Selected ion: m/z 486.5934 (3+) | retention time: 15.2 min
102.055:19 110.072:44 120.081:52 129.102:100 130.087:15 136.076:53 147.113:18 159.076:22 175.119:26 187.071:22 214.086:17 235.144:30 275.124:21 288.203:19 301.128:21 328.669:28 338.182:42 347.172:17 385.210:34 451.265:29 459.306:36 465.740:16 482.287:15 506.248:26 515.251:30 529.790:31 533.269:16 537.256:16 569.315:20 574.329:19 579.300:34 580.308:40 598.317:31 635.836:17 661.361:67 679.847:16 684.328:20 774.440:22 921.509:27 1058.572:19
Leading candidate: VYHHFISDGVRK - 99%
Mods: none
Chemical formula: C67H100N20O17
Intensity explained: 57%
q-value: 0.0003
Source protein: Complement C3 (C3, P01024)
Protein positions: 916-927
Taxon: Homo sapiens
Neutral mass: 1456.758 Da
Peptide ends: one end was not made by the enzyme
Residues the ladder does not order: G9-R11
Assigned peaks:
102.055 19 ?
110.072 44 Imm-H
120.081 52 Imm-F
129.102 100 y1-H2O
130.087 15 y1-NH3
136.076 53 Imm-Y
147.113 18 y1
159.076 22 ?
175.119 26 ?
187.071 22 ?
214.086 17 ?
235.144 30 a2
275.124 21 internal HH
288.203 19 ?
301.128 21 internal YH
328.669 28 ?
338.182 42 ?
347.172 17 ?
385.210 34 ?
451.265 29 ?
459.306 36 y4
465.740 16 ?
482.287 15 ?
506.248 26 ?
515.251 30 ?
529.790 31 y9++
533.269 16 ?
537.256 16 b4
569.315 20 ?
574.329 19 y5
579.300 34 ?
580.308 40 ?
598.317 31 y10++
635.836 17 ?
661.361 67 y6
679.847 16 y11++
684.328 20 b5
774.440 22 y7
921.509 27 y8
1058.572 19 y9

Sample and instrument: Derived from Homo sapiens. Digest: trypsin. Fragment spectra were generated by HCD and measured on Q Exactive HF-X.